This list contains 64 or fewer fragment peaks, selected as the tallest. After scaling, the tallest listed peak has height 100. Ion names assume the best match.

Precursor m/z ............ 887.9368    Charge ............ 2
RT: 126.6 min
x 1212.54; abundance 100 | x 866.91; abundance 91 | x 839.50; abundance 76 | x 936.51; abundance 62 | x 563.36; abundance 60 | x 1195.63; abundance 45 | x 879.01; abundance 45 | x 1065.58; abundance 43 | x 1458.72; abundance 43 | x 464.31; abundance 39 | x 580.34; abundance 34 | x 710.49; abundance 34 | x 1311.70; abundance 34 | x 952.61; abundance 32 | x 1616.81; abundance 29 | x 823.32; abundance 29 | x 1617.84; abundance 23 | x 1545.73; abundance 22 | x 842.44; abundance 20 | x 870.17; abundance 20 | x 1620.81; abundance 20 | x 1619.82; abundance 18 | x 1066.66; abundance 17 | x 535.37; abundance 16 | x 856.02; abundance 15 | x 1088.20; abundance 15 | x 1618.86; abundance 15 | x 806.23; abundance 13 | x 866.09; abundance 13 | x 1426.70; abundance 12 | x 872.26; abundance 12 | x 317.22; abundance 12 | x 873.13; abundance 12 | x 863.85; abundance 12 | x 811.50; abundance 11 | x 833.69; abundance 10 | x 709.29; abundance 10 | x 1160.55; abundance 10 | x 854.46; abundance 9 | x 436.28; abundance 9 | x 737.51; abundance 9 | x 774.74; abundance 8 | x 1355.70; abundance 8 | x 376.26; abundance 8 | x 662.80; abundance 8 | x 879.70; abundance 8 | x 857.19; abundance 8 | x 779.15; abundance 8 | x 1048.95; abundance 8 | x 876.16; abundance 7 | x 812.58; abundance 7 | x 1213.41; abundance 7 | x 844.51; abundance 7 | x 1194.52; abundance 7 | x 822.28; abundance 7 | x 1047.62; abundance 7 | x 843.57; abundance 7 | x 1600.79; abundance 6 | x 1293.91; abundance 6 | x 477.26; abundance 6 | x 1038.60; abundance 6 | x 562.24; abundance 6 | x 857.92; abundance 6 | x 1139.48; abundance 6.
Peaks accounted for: y5 = 580.34; y6 = 709.29; y7 = 823.32; y8 = 936.51; y9 = 1065.58; y10 = 1212.54; y11 = 1311.70; y12 = 1458.72; b1 = 317.22; b2 = 464.31; b3 = 563.36; b4 = 710.49; b5 = 839.50; b6 = 952.61; b7 = 1066.66; b8 = 1195.63; b9 = 1355.70; b10 = 1426.70; b12 = 1600.79; y5-H2O = 562.24; y9-H2O = 1047.62; y10-H2O = 1194.52; a2 = 436.28; a3 = 535.37; a5 = 811.50; a7 = 1038.60; p-H2O++ = 879.01; y10 M+1 = 1213.41
Shortlist:
#1 (tmt)-SFVFELNEC(cam)ASSR (prob. 99%)
Formula: C74[13C]4H120N19[15N]O25S
Theoretical neutral mass: 1773.8559 Da
Mass error: +1.8 ppm
Cleavages seen: 11 of 12
Protein match: Protein Daple (CCDC88C, Q9P219)
Neutral mass: 1773.859 Da

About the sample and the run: This one is from Homo sapiens. The proteins underwent trypsin digestion. Instrument: Orbitrap Fusion Lumos, CID. The fragment scans are low resolution (about ±0.5 m/z).